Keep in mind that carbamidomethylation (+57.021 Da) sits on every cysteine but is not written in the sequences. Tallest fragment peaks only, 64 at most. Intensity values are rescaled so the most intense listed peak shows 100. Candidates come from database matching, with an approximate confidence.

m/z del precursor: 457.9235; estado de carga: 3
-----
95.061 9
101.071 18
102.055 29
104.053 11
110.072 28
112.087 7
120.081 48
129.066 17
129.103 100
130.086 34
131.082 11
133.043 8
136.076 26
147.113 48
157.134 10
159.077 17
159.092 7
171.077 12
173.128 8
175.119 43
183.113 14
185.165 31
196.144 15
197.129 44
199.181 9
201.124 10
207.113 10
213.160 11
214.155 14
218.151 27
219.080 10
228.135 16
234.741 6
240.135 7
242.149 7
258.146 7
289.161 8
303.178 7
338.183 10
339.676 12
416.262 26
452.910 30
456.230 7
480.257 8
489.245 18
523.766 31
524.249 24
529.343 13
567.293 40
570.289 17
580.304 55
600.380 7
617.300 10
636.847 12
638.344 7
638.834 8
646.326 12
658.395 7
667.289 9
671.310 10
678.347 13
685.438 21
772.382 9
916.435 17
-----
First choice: KQEEVSAAIIQR, 0.90
Modifications: none; Molecular formula: C58H102N18O20; Calculated mass: 1370.7518 Da; Precursor mass error: -2.3 ppm; Bond coverage: 5 of 11; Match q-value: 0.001; Order not shown by the fragments: K1-A7
Interpreted peaks:
* 101.071 = imm Q
* 102.055 = imm E
* 112.087 = imm R-NH3
* 120.081 = b2-H2O^2+
* 175.119 = y1
* 240.135 = b2-NH3
* 303.178 = y2
* 416.262 = y3
* 529.343 = y4
* 600.380 = y5
* 772.382 = b7

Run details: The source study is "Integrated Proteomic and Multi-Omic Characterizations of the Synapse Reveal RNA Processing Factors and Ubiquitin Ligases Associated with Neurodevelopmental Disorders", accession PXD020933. Species listed for the study: Homo sapiens and Mus musculus. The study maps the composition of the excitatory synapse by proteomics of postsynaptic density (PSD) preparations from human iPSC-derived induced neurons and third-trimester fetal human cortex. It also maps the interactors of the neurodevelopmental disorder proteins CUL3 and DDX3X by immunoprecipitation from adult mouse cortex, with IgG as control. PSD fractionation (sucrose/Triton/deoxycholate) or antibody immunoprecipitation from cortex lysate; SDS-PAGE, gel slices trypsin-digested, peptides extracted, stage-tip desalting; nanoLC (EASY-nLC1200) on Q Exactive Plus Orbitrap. Sample conditions: strain: hiPSC-derived induced neurons; material: induced neurons; time: 3 weeks; extract: postsynaptic density fraction. Proteins were proteolysed with trypsin. Which fragmentation method? HCD.